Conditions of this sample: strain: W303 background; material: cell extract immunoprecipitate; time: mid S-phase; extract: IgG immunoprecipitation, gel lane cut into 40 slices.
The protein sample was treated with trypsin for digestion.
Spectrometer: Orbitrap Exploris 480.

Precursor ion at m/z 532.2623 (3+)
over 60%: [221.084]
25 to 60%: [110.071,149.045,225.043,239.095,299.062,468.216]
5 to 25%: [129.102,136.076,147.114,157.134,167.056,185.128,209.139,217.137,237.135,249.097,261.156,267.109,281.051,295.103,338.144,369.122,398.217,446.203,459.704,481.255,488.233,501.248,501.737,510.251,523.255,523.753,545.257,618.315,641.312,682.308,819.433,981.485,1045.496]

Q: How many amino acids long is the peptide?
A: Peptide length = 13 residues.

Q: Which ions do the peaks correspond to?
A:
- 110.071: imm(H)
- 129.102: y1-H2O
- 136.076: imm(Y)
- 147.114: y1
- 157.134: a2
- 185.128: b2
- 261.156: y2
- 398.217: y3
- 481.255: y4-CH4SO
- 501.248: int. HVTY
- 523.255: y8 2+
- 523.753: y8 2+ 13C
- 545.257: y4
- 618.315: y5-CH4SO
- 641.312: y10 2+
- 682.308: y5
- 1045.496: y8

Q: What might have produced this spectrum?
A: LAEHVTYVHM(ox)HNK
Conf.: firm, 99%

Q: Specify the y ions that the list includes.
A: y1, y2, y3, y4, y5, y8 and y10.